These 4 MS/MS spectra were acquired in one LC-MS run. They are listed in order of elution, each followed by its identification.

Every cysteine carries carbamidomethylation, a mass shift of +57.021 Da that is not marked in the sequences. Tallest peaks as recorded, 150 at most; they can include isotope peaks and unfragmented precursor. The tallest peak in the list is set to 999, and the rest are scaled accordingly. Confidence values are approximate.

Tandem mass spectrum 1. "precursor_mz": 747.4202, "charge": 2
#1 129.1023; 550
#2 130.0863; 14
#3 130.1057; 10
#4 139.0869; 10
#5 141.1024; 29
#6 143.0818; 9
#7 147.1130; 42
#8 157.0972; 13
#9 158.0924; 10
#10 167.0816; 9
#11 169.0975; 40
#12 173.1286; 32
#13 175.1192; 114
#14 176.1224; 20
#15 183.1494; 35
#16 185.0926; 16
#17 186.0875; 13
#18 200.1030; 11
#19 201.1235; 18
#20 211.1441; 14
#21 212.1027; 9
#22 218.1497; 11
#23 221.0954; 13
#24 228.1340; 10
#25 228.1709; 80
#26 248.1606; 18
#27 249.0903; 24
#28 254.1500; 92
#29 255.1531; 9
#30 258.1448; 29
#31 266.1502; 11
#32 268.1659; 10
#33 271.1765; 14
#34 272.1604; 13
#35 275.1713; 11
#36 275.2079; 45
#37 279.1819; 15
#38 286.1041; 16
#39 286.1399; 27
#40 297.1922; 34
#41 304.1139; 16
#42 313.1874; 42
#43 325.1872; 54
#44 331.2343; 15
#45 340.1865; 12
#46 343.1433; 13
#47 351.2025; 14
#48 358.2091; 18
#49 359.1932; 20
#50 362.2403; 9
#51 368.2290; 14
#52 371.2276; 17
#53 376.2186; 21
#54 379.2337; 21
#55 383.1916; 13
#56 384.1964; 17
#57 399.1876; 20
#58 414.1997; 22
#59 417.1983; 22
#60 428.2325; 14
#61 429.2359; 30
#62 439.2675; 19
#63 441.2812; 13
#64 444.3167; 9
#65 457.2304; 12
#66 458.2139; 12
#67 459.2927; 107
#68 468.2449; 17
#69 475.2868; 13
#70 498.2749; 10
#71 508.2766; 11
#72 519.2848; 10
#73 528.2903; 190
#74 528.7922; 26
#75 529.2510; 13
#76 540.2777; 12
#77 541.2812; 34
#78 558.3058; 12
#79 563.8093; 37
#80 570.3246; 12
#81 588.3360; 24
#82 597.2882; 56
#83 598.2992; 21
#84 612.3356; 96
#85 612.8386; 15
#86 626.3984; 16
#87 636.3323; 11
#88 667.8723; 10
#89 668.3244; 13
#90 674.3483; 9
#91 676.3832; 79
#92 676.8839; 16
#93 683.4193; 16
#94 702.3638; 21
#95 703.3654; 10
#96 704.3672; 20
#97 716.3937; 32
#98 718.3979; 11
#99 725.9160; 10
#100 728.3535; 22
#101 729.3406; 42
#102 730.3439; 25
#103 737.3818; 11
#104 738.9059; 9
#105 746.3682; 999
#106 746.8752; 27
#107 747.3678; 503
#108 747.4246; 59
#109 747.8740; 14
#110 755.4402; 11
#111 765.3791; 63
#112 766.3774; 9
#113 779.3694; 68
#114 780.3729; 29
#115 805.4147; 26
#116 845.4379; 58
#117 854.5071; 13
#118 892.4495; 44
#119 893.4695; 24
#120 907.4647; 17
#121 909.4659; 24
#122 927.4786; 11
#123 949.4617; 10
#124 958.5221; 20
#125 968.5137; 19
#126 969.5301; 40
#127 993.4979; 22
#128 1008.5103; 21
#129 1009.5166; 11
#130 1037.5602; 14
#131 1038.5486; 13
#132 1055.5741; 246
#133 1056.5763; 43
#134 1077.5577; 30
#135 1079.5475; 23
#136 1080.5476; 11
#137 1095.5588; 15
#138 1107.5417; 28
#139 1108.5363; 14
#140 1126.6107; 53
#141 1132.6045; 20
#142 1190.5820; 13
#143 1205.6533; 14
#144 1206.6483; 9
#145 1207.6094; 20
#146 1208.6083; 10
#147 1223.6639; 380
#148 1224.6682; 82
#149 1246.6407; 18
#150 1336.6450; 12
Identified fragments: y1 = 147.1130, y2 = 275.2079, y3 = 362.2403, y4 = 459.2927, y5 = 588.3360, y6 = 716.3937, y7 = 845.4379, y8 = 958.5221, y9 = 1055.5741, y9++ = 528.2903, y10 = 1126.6107, y10++ = 563.8093, y11 = 1223.6639, y11++ = 612.3356, y12++ = 676.3832, b1 = 143.0818, b2 = 271.1765, b3 = 368.2290, b4 = 439.2675, b10 = 1132.6045, y1-H2O = 129.1023, y1-NH3 = 130.0863, y4-H2O = 441.2812, y5-H2O = 570.3246, y9-H2O = 1037.5602, y9-NH3 = 1038.5486, y11-H2O = 1205.6533, y12-NH3++ = 667.8723, b2-NH3 = 254.1500, b3-NH3 = 351.2025, precursor-NH3++ = 738.9059, precursor++ = 747.4246, int(PA-CO) = 141.1024, int(PS-CO) = 157.0972, int(PS-H2O) = 167.0816, int(PA) = 169.0975, int(PI-CO) = 183.1494, int(PS) = 185.0926, int(PI) = 211.1441, int(PAP) = 266.1502, int(KPA) = 297.1922, int(PSK) = 313.1874, int(PIE) = 340.1865, int(PAPI) = 379.2337, int(PIEQ) = 468.2449, int(PAPIE) = 508.2766, int(PIEQE) = 597.2882, int(PAPIEQ) = 636.3323, y1-H2O isotope = 130.1057, b2-NH3 isotope = 255.1531, y9++ isotope = 528.7922, y11++ isotope = 612.8386, y12++ isotope = 676.8839, y9 isotope = 1056.5763, y11-H2O isotope = 1206.6483, y11 isotope = 1224.6682
Sequence: (carb)-VKPAPIEQEPSKK
Match confidence: secure
Intensity explained: 46%

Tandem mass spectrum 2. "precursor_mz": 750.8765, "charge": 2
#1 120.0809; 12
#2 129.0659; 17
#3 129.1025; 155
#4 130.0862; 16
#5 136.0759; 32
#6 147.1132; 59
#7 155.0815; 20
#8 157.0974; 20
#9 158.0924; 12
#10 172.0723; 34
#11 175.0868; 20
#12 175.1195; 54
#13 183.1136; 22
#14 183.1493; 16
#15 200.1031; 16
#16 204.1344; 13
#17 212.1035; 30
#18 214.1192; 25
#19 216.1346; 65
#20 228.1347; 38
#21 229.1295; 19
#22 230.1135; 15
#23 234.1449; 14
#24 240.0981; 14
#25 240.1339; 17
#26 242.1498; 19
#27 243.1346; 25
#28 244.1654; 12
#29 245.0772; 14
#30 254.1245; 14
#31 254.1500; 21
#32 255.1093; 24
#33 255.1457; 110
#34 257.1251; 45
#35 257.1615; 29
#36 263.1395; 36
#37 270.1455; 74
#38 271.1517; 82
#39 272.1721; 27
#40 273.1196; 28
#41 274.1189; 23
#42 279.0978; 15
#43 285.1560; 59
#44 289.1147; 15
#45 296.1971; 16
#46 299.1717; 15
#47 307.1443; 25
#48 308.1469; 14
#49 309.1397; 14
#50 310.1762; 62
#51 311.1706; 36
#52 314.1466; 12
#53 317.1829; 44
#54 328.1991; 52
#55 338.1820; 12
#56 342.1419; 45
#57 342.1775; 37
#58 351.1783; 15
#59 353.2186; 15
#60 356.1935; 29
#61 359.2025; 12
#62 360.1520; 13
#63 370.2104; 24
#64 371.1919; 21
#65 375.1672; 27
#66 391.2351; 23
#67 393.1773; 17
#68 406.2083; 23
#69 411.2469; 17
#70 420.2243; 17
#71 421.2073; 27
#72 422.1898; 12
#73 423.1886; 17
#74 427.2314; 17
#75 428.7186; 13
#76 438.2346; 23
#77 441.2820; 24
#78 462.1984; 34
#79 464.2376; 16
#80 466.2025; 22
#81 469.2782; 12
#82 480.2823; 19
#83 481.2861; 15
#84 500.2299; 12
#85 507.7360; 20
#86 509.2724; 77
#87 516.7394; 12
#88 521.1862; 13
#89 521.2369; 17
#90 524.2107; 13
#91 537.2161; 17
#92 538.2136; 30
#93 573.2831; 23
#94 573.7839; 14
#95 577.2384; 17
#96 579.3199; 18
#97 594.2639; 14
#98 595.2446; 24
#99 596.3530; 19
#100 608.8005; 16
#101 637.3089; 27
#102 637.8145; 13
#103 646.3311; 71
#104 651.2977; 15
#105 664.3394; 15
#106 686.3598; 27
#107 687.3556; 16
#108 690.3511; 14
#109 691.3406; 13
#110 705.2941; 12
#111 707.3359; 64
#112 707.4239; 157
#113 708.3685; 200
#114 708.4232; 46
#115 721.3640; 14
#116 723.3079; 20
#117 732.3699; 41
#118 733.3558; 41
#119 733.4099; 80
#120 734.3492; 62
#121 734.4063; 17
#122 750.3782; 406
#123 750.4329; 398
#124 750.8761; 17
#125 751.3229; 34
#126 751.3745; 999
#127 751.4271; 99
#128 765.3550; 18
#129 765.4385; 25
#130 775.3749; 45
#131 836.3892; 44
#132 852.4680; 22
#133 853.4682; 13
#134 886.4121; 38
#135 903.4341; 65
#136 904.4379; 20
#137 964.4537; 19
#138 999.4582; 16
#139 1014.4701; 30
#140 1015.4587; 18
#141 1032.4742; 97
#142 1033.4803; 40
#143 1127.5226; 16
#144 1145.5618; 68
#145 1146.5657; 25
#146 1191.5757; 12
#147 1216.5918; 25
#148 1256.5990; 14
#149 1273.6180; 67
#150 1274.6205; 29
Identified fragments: y1 = 147.1132, y2 = 310.1762, y3 = 438.2346, y4 = 509.2724, y5 = 646.3311, y6 = 775.3749, y7 = 903.4341, y8 = 1032.4742, y8++ = 516.7394, y9 = 1145.5618, y9++ = 573.2831, y10 = 1216.5918, y10++ = 608.8005, y11 = 1273.6180, y11++ = 637.3089, b2 = 129.0659, b3 = 228.1347, b4 = 285.1560, b5 = 356.1935, b6 = 469.2782, b12 = 1191.5757, y1-H2O = 129.1025, y1-NH3 = 130.0862, y3-H2O = 420.2243, y3-NH3 = 421.2073, y7-NH3 = 886.4121, y8-H2O = 1014.4701, y8-H2O++ = 507.7360, y11-NH3 = 1256.5990, b5-H2O = 338.1820, b8-H2O = 708.3685, a4 = 257.1615, a5 = 328.1991, a6 = 441.2820, precursor++ = 750.8761, int(GVG) = 214.1192, int(GAL) = 242.1498, int(LEQ) = 371.1919, int(QEHA) = 466.2025, int(EQEH) = 524.2107, imm Y = 136.0759, y9++ isotope = 573.7839, y11++ isotope = 637.8145, y7 isotope = 904.4379, y8 isotope = 1033.4803, y9 isotope = 1146.5657, y11 isotope = 1274.6205
Sequence: AGVGALEQEHAQYK
Match confidence: secure
Intensity explained: 29%

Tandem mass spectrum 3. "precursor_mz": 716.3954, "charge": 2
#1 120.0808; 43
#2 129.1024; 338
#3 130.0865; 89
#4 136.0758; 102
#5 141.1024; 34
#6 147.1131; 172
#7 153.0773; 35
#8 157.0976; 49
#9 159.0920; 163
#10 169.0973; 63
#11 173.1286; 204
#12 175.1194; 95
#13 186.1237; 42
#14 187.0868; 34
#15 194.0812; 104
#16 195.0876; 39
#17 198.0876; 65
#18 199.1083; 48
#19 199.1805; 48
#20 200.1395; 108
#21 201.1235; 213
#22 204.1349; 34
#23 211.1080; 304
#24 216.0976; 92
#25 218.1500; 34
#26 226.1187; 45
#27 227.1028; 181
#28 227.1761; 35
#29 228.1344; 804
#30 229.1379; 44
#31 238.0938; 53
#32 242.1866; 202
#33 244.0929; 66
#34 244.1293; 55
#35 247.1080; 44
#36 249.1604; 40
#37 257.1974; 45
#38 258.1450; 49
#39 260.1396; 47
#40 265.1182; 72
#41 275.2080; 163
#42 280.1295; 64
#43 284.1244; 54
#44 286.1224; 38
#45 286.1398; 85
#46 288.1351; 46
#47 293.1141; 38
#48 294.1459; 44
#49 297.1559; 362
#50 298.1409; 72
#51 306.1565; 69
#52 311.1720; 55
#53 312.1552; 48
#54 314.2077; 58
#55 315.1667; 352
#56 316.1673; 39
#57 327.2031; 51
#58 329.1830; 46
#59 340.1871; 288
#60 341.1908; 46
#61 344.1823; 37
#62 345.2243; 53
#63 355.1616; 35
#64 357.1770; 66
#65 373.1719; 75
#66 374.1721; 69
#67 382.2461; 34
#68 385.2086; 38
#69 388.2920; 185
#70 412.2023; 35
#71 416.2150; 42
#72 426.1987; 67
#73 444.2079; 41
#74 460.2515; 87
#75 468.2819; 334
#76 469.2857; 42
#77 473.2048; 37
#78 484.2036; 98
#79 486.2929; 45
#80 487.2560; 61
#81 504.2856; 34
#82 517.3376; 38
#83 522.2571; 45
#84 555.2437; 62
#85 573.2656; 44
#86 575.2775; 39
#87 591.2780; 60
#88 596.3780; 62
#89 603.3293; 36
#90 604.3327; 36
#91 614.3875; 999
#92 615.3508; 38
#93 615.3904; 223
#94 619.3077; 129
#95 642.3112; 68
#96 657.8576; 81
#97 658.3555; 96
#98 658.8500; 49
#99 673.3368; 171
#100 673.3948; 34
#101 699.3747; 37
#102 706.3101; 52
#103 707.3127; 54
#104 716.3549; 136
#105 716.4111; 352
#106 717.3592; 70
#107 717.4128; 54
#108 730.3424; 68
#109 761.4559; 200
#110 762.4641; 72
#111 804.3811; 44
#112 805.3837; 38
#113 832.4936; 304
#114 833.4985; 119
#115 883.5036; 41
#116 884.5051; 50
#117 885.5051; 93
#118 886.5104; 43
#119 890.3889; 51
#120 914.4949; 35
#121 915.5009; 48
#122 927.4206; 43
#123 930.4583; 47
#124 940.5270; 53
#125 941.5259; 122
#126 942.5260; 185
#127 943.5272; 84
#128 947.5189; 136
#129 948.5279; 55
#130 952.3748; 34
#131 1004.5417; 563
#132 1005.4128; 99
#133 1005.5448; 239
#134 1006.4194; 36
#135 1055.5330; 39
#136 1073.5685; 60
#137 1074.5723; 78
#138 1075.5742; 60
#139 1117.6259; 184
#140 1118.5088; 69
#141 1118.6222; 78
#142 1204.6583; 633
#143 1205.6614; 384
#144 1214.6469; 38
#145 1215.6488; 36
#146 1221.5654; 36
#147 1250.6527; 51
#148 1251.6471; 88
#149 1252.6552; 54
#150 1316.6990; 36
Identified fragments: y1 = 147.1131, y2 = 275.2080, y3 = 388.2920, y4 = 517.3376, y5 = 614.3875, y6 = 761.4559, y7 = 832.4936, y8 = 947.5189, y9 = 1004.5417, y10 = 1117.6259, y11 = 1204.6583, b2 = 228.1344, b3 = 315.1667, y1-H2O = 129.1024, y1-NH3 = 130.0865, y2-H2O = 257.1974, y5-H2O = 596.3780, y12-H2O++ = 657.8576, b2-NH3 = 211.1080, b3-H2O = 297.1559, b3-NH3 = 298.1409, a2 = 200.1395, int(SL-CO) = 173.1286, int(QS-H2O) = 198.0876, int(PE-CO) = 199.1083, int(SL) = 201.1235, int(QS) = 216.0976, int(PE) = 227.1028, int(LK) = 242.1866, int(GDA) = 244.0929, int(SLG) = 258.1450, int(LGD) = 286.1398, int(QSL-H2O) = 311.1720, int(AFP) = 316.1673, int(QSL) = 329.1830, int(PEL) = 340.1871, int(LGDA) = 357.1770, int(SLGD) = 373.1719, int(FPE) = 374.1721, int(PELK) = 468.2819, int(FPEL) = 487.2560, imm F = 120.0808, b2 isotope = 229.1379, int(PEL) isotope = 341.1908, int(PELK) isotope = 469.2857, y5 isotope = 615.3904, y12-H2O++ isotope = 658.3555, y6 isotope = 762.4641, y7 isotope = 833.4985, y8 isotope = 948.5279, y9 isotope = 1005.5448, y10 isotope = 1118.6222, y11 isotope = 1205.6614
Sequence: VQSLGDAFPELKK
Match confidence: secure
Intensity explained: 63%

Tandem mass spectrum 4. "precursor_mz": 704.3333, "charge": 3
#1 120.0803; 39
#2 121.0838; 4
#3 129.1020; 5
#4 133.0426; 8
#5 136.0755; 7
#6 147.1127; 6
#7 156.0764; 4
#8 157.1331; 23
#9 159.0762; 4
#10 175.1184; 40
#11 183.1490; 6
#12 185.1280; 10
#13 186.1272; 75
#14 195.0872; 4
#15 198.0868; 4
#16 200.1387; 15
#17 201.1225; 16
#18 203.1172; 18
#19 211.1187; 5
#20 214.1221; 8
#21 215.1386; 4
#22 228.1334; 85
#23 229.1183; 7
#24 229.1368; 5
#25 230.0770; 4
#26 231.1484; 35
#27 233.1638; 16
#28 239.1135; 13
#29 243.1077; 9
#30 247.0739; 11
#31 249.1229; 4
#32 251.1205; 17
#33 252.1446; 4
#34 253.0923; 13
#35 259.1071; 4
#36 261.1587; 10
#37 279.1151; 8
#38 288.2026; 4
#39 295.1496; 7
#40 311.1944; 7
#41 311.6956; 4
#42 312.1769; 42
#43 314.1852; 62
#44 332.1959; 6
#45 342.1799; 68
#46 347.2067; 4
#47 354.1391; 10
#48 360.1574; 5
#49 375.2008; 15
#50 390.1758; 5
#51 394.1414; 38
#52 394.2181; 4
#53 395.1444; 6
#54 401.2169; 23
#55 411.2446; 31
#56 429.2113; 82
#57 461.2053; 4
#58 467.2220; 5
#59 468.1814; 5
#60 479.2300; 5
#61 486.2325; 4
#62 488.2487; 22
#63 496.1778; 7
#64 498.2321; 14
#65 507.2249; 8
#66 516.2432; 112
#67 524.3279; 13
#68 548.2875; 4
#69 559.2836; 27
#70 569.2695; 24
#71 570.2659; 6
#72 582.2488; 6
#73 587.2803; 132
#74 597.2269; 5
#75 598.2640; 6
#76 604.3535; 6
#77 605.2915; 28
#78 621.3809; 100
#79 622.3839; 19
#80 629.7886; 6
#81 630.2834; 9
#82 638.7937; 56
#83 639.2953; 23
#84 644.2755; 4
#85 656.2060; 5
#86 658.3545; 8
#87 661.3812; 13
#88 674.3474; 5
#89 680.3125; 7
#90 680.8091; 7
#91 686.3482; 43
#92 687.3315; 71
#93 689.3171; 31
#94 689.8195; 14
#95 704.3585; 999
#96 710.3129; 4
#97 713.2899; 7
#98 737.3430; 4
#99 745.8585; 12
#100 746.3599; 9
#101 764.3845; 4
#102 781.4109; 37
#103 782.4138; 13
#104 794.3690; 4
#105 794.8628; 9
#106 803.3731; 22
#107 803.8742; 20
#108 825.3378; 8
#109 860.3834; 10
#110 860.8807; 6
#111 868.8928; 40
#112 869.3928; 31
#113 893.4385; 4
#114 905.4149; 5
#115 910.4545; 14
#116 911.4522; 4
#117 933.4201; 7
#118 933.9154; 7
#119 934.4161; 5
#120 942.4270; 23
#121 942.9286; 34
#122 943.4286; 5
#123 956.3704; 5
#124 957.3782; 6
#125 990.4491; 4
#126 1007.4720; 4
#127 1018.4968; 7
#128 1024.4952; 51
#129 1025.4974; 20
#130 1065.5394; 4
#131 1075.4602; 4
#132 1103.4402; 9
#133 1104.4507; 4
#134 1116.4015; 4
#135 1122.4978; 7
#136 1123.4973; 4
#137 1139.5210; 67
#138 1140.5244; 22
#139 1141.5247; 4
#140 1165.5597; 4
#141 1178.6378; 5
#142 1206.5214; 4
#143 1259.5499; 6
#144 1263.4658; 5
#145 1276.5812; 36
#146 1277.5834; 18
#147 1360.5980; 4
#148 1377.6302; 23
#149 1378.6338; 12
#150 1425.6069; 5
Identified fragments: y1 = 175.1184, y2 = 312.1769, y3 = 411.2446, y4 = 524.3279, y5 = 621.3809, y5++ = 311.1944, y6 = 781.4109, y7 = 910.4545, y8 = 1024.4952, y9 = 1139.5210, y9++ = 570.2659, y10 = 1276.5812, y10++ = 638.7937, y11 = 1377.6302, y11++ = 689.3171, y12++ = 745.8585, y13++ = 803.3731, y14++ = 868.8928, y15++ = 942.4270, b2 = 228.1334, b3 = 375.2008, y2-NH3 = 295.1496, y3-NH3 = 394.2181, y5-NH3 = 604.3535, y6-NH3 = 764.3845, y8-NH3 = 1007.4720, y9-NH3 = 1122.4978, y10-NH3 = 1259.5499, y10-H2O++ = 629.7886, y10-NH3++ = 630.2834, y11-NH3 = 1360.5980, y11-H2O++ = 680.3125, y11-NH3++ = 680.8091, y12-NH3++ = 737.3430, y13-H2O++ = 794.3690, y13-NH3++ = 794.8628, y14-NH3++ = 860.3834, y15-H2O++ = 933.4201, y16-NH3++ = 990.4491, a2 = 200.1387, a3 = 347.2067, int(DI-CO) = 201.1225, int(TH-CO) = 211.1187, int(IT) = 215.1386, int(DI) = 229.1183, int(DN) = 230.0770, int(LF-CO) = 233.1638, int(TH) = 239.1135, int(MD) = 247.0739, int(FM-CO) = 251.1205, int(HD) = 253.0923, int(LF) = 261.1587, int(FM) = 279.1151, int(THD) = 354.1391, int(MDI) = 360.1574, int(FMD) = 394.1414, int(MDIT) = 461.2053, int(DITH) = 467.2220, int(THDN) = 468.1814, int(HDNE) = 496.1778, int(LFMD) = 507.2249, imm F = 120.0803, imm C(cam) = 133.0426, imm F isotope = 121.0838, b2 isotope = 229.1368, y5++ isotope = 311.6956, int(FMD) isotope = 395.1444, y5 isotope = 622.3839, y10++ isotope = 639.2953, y11++ isotope = 689.8195, y12++ isotope = 746.3599, y6 isotope = 782.4138, y13++ isotope = 803.8742, y14-NH3++ isotope = 860.8807, y14++ isotope = 869.3928, y7 isotope = 911.4522, y15-H2O++ isotope = 933.9154, y15-H2O++ 2nd isotope = 934.4161, y15++ isotope = 942.9286, y15++ 2nd isotope = 943.4286, y8 isotope = 1025.4974, y9-NH3 isotope = 1123.4973, y9 isotope = 1140.5244, y9 2nd isotope = 1141.5247, y10 isotope = 1277.5834, y11 isotope = 1378.6338
Sequence: (carb)-ALFMDITHDNECPIVHR
Match confidence: secure
Intensity explained: 40%

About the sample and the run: Sample from Homo sapiens. Conditions of this sample: clinical group: histologically normal; time: adult; material: CD4+ T cells; extract: basic reversed-phase peptide fractionation; method: basic reversed-phase fractionation, LTQ Orbitrap Elite; fraction: 24. Fragmented by HCD.